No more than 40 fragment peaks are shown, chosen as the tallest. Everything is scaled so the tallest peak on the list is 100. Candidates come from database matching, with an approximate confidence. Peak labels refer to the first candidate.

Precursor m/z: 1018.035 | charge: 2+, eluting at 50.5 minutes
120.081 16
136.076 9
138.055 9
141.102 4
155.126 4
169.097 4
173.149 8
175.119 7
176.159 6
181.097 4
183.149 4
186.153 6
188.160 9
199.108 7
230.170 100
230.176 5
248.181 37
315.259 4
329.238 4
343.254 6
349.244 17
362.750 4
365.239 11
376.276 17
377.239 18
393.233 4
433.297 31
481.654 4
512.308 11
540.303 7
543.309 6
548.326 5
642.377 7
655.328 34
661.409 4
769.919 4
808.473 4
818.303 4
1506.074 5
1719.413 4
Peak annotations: 376.276 -> y1 +K(tmt) | 433.297 -> y2 +G | 548.326 -> y3 +D | 661.409 -> y4 +L | 808.473 -> y5 +F | 377.239 -> b1 +(tmt)-F | 540.303 -> b2 +Y | 655.328 -> b3 +D | 349.244 -> a1 | 512.308 -> a2 | 120.081 -> F immonium | 136.076 -> Y immonium | 230.170 -> cleaved tag
Candidates: {"(tmt)-FYDPM(ox)AGTVFLDGK(tmt)": "99%"}
Modified residues: a TMT 6/10/11-plex tag on the N-terminus, oxidation on M5 and a TMT 6/10/11-plex tag on K14
Calculated mass: 2034.0538 Da
Cleavages seen: 8 of 13

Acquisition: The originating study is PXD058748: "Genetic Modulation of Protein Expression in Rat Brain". Derived from Rattus norvegicus. Sample conditions: material: whole brain. Digestion protease: trypsin. The peptide ions were fragmented by HCD; the mass spectrometer was Orbitrap Fusion.